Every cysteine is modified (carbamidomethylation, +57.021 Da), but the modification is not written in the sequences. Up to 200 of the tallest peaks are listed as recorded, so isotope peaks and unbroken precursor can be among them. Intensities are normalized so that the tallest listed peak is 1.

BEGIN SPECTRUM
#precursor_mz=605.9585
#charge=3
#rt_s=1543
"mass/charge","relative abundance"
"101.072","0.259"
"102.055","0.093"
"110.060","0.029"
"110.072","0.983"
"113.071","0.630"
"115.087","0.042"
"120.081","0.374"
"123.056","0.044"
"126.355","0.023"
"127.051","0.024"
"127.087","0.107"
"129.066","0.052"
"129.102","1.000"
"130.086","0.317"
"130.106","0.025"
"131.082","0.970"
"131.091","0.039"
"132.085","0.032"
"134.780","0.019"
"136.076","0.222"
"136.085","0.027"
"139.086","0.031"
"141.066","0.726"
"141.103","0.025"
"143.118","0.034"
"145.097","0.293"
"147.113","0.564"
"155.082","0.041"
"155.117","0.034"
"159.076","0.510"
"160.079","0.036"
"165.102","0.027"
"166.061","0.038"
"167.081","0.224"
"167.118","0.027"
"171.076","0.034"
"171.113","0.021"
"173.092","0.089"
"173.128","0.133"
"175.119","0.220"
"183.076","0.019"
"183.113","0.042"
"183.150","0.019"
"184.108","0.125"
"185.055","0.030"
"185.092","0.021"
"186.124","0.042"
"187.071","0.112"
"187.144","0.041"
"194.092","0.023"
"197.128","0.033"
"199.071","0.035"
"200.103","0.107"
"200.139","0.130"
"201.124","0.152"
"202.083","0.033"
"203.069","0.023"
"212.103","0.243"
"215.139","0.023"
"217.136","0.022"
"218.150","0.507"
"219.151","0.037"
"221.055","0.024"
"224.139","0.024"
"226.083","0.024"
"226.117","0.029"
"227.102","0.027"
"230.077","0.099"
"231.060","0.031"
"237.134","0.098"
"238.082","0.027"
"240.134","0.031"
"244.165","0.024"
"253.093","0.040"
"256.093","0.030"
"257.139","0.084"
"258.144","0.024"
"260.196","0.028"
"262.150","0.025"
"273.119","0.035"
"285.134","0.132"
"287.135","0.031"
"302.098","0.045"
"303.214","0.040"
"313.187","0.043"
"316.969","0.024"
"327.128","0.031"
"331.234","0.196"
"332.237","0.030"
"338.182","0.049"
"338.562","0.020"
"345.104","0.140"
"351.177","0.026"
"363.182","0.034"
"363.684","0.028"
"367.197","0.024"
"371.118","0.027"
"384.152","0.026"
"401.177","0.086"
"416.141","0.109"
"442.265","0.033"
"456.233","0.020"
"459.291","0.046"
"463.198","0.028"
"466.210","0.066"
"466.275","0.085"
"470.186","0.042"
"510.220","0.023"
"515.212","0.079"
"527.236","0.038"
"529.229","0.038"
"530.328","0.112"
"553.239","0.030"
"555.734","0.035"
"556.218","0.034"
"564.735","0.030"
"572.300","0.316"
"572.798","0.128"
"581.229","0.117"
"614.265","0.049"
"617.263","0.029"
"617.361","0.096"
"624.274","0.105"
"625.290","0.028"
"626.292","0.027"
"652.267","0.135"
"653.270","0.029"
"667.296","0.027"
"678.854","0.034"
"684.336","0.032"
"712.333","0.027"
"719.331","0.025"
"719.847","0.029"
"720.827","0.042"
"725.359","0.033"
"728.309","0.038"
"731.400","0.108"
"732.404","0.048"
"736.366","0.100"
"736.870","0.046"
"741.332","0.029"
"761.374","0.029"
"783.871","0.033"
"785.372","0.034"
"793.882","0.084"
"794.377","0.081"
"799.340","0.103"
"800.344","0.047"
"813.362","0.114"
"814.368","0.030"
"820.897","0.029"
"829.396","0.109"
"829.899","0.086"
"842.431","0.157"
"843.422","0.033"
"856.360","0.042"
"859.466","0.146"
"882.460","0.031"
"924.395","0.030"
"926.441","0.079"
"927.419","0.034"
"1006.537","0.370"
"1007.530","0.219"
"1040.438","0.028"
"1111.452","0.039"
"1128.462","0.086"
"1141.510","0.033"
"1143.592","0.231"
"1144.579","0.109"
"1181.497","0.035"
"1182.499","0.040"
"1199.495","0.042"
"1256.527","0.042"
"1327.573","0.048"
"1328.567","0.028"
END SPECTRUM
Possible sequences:
* GTADDNVHFQNSAQIAK: secure, 99%
Modified residues: none
Source protein: Prolyl endopeptidase FAP (FAP, Q12884)
Location: 699-715
Protein's organism: Homo sapiens
Precursor neutral mass: 1814.854 Da
Order not shown by the fragments: G1-T2, N6-V7
Marked peaks: 101.072 imm. Q; 110.072 imm. H; 120.081 imm. F; 129.102 y1-H2O; 130.086 y1-NH3; 130.106 y1-H2O iso1; 131.082 a2; 131.091 y1-NH3 iso1; 132.085 a2 iso1; 141.066 b2-H2O; 145.097 TA-CO internal; 147.113 y1; 155.082 TA-H2O internal; 159.076 b2; 160.079 b2 iso1; 173.092 TA internal; 187.071 AD internal; 200.103 AQ internal; 200.139 y2-H2O; 201.124 y2-NH3; 202.083 NS internal; 212.103 b3-H2O; 218.150 y2; 219.151 y2 iso1; 230.077 DN internal; 231.060 DD internal; 237.134 VH internal; 257.139 HF-CO internal; 258.144 HF-CO internal iso1; 273.119 NSA internal; 285.134 HF internal; 287.135 SAQ internal; 302.098 ADD internal; 313.187 AQI internal; 327.128 b4-H2O; 331.234 y3; 332.237 y3 iso1; 345.104 DDN internal; 351.177 NVH internal; 401.177 QNSA internal; 416.141 ADDN internal; 442.265 y4-NH3; 459.291 y4; 527.236 HFQN internal; 530.328 y5; 572.300 y10 2+; 572.798 y10 2+ iso1; 617.361 y6; 678.854 y12 2+; 731.400 y7; 732.404 y7 iso1; 736.366 y13 2+; 736.870 y13 2+ iso1; 785.372 y14-NH3 2+; 793.882 y14 2+; 794.377 y14 2+ iso1; 820.897 y15-NH3 2+; 829.396 y15 2+; 829.899 y15 2+ iso1; 842.431 y8-NH3; 859.466 y8; 1006.537 y9; 1143.592 y10; 1181.497 b11-H2O; 1182.499 b11-H2O iso1; 1199.495 b11

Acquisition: Taxonomy: Homo sapiens. Sample details: material: primary fibroblasts; treatment: interleukin 1-beta; extract: cytoplasmic fraction; method: Q Exactive, data-dependent, label-free. Which fragmentation method? HCD.